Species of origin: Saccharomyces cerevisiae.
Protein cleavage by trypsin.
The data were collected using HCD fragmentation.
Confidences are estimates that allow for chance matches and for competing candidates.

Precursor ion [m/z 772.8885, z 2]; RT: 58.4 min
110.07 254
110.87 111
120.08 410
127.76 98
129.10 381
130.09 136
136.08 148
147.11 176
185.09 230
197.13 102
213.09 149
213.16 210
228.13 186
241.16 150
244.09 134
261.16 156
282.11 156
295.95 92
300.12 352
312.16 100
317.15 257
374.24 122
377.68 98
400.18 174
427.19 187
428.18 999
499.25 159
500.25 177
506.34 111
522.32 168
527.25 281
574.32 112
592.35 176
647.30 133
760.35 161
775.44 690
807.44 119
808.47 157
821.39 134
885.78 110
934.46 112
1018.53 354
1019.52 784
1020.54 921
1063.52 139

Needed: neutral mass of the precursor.
By the relation M = (m/z − 1.00728) × 2, M is 1543.762 Da.

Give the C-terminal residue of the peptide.
Lysine [K].

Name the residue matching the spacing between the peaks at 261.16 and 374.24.
Spacing 113.08 -> leucine or isoleucine (L/I), residue mass 113.08.

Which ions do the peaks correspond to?
147.11 y1 | 261.16 y2 | 374.24 y3 | 592.35 y5 | 1018.53 y9 | 185.09 b2 | 300.12 b3 | 428.18 b4 | 527.25 b5 | 129.10 y1-H2O | 130.09 y1-NH3 | 282.11 b3-H2O | 400.18 a4 | 499.25 a5 | 312.16 VPD internal | 427.19 PDVD internal | 120.08 imm. F

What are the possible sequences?
PSDQVPDVDAFLNK
Confidence: near certain
Close rivals: none in contention

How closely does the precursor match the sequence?
Against the calculated m/z of 772.8832, the error is +6.9 ppm.